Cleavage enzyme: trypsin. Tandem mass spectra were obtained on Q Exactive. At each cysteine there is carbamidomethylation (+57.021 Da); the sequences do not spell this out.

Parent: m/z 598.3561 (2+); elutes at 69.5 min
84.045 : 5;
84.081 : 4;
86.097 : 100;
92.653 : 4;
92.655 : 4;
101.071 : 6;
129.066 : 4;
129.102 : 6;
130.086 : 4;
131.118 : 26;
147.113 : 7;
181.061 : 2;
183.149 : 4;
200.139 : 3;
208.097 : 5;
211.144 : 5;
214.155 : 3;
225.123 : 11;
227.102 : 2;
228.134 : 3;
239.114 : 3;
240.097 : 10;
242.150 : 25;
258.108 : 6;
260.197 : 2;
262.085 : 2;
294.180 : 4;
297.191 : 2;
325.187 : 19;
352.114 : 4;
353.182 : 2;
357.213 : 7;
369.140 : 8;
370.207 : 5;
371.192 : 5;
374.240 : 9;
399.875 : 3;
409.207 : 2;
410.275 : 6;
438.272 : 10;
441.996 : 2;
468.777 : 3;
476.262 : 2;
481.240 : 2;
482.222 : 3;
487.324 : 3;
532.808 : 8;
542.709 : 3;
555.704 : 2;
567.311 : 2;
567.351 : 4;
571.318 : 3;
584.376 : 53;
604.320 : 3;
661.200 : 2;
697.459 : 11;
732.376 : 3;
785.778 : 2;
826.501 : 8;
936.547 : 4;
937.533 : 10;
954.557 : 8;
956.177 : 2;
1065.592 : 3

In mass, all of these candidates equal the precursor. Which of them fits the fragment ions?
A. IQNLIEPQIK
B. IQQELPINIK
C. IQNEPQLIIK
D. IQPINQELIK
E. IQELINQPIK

It's B: IQQELPINIK.

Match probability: 99%
Peak annotations:
- 86.097: imm. L/I
- 584.376: y5
- 242.150: b2
- 325.187: PIN internal
- 225.123: b2-NH3
- 697.459: y6
- 438.272: LPIN internal
- 937.533: y8-NH3
- 240.097: QE-H2O internal
- 374.240: y3
- 532.808: y9-H2O 2+
- 954.557: y8
- 826.501: y7
- 357.213: y3-NH3
- 147.113: y1
- 101.071: imm. Q
- 129.102: y1-H2O
- 258.108: QE internal
- 211.144: LP internal
- 84.045: imm. E-H2O
- 371.192: QEL internal
- 370.207: b3
- 84.081: imm. K-NH3
- 130.086: y1-NH3
- 183.149: LP-CO internal
- 567.351: y5-NH3
- 936.547: y8-H2O
- 487.324: y4
- 214.155: a2
- 200.139: IN-CO internal
- 482.222: b4-NH3
- 228.134: IN internal
- 1065.592: y9-NH3
- 468.777: y8-H2O 2+
- 481.240: b4-H2O
- 260.197: y2
- 353.182: b3-NH3